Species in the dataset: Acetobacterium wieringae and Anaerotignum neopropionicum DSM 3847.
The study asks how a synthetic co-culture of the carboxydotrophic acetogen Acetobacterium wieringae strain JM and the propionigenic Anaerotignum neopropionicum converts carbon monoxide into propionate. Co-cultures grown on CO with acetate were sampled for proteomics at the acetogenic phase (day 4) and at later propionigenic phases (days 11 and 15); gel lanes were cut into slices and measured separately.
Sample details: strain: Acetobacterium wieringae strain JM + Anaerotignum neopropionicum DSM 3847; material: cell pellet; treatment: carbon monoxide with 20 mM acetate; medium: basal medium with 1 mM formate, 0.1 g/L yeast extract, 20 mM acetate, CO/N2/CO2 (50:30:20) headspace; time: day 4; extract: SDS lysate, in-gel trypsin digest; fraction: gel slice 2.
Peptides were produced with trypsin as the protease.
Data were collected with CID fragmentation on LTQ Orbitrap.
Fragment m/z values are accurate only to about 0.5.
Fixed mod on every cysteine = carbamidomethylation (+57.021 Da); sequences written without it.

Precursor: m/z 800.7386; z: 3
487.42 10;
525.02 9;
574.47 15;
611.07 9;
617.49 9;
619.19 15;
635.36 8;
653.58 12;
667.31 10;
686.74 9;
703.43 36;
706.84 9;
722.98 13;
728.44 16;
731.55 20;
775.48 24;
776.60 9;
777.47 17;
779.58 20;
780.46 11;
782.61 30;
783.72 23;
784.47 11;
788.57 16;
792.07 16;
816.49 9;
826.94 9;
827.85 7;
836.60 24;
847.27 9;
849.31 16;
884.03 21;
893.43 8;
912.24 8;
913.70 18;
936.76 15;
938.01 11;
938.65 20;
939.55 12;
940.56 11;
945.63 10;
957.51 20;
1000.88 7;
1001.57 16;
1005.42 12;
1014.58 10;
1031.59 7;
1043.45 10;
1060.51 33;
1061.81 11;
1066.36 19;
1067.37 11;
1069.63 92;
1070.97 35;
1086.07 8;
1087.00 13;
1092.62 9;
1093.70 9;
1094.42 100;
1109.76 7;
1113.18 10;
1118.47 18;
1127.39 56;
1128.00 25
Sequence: YVEELNVDKSYDEIESNIIK
How sure: highly likely, 90%
Modified residues: none
Elemental formula: C106H166N24O39
Matched intensity: 36%
Backbone bonds with an ion: 13 of 19
Organism: Anaerotignum neopropionicum
Precursor neutral mass: 2399.194 Da
Order not shown by the fragments: Y1-V2, E3-L5, D8-Y11
Fragment annotation: y4+ at 487.42; y5+ at 574.47; y6+ at 703.43; b12++ at 728.44; y13++ at 777.47; y7+ at 816.49; y14++ at 826.94; b14++ at 849.31; y15++ at 884.03; y8+ at 945.63; b16++ at 957.51; b17++ at 1014.58; y9+ at 1060.51; y18++ at 1069.63; b18++ at 1070.97; b19++ at 1127.39